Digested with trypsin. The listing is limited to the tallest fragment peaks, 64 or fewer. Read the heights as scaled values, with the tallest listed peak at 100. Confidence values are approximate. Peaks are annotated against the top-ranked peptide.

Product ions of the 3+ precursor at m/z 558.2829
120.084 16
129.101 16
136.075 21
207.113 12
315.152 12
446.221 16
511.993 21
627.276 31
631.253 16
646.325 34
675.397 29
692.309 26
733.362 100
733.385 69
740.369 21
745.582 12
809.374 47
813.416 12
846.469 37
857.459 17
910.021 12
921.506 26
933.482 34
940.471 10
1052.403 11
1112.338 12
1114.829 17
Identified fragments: 646.325 y_5, 733.362 y_6 +S, 933.482 y_8 +SL, 627.276 b_6, 740.369 b_7 +L, 940.471 b_9 +SL, 129.101 y_1-H2O, 315.152 y_5-NH3++, 809.374 b_8-H2O, 207.113 a_2, 136.075 immonium Y
Possible peptides:
1. YAASSFLSLSANQWK: 90%
Modifications: none; Formula: C77H113N19O23; Theoretical neutral mass: 1671.8257 Da; Cleavages seen: 4 of 14; Order not fixed by the main ion series: Y1-F6, S8-L9, A11-K15